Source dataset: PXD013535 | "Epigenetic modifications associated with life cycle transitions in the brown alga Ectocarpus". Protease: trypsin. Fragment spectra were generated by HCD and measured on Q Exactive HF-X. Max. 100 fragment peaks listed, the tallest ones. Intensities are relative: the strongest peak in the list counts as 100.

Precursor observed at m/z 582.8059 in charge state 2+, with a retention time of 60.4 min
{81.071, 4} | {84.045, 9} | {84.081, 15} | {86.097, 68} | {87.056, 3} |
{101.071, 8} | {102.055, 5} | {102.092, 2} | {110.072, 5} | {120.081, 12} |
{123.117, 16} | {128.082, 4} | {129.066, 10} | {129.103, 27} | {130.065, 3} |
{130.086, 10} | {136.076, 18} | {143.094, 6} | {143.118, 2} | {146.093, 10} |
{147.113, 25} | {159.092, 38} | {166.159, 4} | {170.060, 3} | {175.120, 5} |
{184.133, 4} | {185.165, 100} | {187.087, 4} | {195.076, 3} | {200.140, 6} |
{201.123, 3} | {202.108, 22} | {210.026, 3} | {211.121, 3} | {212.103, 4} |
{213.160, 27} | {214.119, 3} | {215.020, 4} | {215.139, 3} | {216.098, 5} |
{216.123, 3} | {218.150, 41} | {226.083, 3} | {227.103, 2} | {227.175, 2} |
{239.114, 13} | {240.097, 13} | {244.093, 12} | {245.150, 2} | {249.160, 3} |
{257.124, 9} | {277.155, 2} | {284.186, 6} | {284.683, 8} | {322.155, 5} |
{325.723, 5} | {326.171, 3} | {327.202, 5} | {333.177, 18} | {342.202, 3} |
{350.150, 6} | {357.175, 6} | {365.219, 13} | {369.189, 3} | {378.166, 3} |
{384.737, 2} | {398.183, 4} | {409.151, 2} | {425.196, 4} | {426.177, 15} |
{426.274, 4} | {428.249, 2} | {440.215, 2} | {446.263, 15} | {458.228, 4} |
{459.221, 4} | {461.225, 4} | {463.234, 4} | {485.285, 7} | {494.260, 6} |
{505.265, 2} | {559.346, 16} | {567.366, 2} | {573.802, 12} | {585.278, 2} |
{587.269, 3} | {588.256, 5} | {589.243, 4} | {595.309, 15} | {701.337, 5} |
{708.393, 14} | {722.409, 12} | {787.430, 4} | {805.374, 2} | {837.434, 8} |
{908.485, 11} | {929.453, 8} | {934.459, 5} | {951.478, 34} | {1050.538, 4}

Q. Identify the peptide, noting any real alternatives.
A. QQWYIIDAK, near certain

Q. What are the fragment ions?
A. 84.045 imm Q-NH3; 84.081 imm K-NH3; 86.097 imm L/I; 101.071 a1+; 129.103 y1-H2O+; 130.086 y1-NH3+; 136.076 imm Y; 147.113 y1+; 159.092 imm W; 200.140 y2-H2O+; 201.123 y2-NH3+; 218.150 y2+; 239.114 b2-H2O+; 240.097 b2-NH3+; 257.124 b2+; 333.177 y3+; 342.202 IID internal; 425.196 b3-H2O+; 426.177 b3-NH3+; 428.249 y4-H2O+; 446.263 y4+; 463.234 WYI internal; 505.265 YIID internal; 559.346 y5+; 573.802 precursor-H2O++; 588.256 b4-H2O+; 589.243 b4-NH3+; 701.337 b5-H2O+; 722.409 y6+; 908.485 y7+; 929.453 b7-H2O+

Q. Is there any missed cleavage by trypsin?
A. Missed cleavages: none.

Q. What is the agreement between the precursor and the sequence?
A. The expected m/z is 582.8060, making the error -0.2 ppm.

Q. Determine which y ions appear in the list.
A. y1, y2, y3, y4, y5, y6 and y7.

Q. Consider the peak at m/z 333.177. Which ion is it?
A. The peak at m/z 333.177 belongs to y3+, i.e. the last 3 residues (DAK), charge 1+.